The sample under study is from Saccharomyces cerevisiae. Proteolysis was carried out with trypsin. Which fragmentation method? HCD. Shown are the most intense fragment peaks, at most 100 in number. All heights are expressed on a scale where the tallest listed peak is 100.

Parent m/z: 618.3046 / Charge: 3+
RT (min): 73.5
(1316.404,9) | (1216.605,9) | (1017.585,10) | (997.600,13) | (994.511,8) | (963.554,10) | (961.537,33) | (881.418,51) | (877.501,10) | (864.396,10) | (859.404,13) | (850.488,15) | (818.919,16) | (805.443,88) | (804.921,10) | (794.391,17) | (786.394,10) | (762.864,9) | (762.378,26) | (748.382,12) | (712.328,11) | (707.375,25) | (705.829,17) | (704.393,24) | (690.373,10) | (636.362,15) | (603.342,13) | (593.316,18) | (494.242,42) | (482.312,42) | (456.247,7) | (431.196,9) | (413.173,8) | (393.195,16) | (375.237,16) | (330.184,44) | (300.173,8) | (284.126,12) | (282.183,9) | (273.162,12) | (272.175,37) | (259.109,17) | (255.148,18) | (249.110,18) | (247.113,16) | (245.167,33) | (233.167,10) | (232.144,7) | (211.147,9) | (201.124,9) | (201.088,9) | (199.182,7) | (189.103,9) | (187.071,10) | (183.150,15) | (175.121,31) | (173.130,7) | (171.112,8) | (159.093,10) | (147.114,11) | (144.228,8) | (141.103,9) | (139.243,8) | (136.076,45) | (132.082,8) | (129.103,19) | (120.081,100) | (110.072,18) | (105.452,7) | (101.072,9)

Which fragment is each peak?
{"175.121": "y1", "393.195": "y3", "494.242": "y4", "593.316": "y5", "794.391": "y7", "881.418": "y8", "994.511": "y9", "300.173": "b2", "712.328": "b6", "859.404": "b7", "864.396": "y8-17", "272.175": "a2", "284.126": "internal-EPG", "413.173": "internal-EPGE", "431.196": "internal-PGEF", "120.081": "imm F", "159.093": "imm W"}

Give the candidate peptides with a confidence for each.
WIEPGEFLSSNVTSMR (0.99)

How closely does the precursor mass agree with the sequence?
The m/z should be 618.3015 in theory, so the error is +5.1 ppm.

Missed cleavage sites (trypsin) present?
No site was missed.

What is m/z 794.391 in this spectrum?
m/z 794.391 is y7: the last 7 residues (SNVTSMR), charge 1+.